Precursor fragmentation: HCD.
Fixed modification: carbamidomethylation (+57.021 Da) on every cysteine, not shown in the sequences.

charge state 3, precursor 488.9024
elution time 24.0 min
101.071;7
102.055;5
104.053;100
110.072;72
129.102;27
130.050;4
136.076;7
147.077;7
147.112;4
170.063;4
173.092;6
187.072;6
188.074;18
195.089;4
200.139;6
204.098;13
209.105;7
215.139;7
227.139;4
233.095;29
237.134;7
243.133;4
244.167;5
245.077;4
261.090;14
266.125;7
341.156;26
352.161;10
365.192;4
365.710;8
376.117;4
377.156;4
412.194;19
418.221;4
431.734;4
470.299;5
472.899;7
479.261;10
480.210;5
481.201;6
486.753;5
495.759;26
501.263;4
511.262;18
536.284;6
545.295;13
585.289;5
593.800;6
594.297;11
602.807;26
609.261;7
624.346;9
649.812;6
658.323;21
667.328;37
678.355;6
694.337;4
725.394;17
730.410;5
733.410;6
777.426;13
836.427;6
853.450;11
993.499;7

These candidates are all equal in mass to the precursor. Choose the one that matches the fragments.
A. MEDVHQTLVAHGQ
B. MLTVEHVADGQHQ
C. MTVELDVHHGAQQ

A
Matched b and y ions by option: 14 for A, 3 for B and 3 for C.

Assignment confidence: 0.99
Peak annotations:
* 101.071 = imm Q
* 102.055 = imm E
* 104.053 = imm M
* 110.072 = imm H
* 130.050 = y1-NH3
* 147.077 = y1
* 187.072 = y2-NH3
* 195.089 = int HG
* 204.098 = y2
* 209.105 = int AH
* 215.139 = int TL
* 233.095 = a2
* 237.134 = int VH
* 245.077 = int ED
* 261.090 = b2
* 266.125 = int HQ
* 341.156 = y3
* 352.161 = int DVH
* 365.192 = int VHQ
* 376.117 = b3
* 412.194 = y4
* 418.221 = y8-H2O++
* 481.201 = int EDVH
* 486.753 = y9-H2O++
* 495.759 = y9++
* 511.262 = y5
* 536.284 = y10-H2O++
* 545.295 = y10++
* 593.800 = y11-H2O++
* 594.297 = y11-NH3++
* 602.807 = y11++
* 624.346 = y6
* 658.323 = y12-H2O++
* 667.328 = y12++
* 725.394 = y7
* 836.427 = y8-NH3
* 853.450 = y8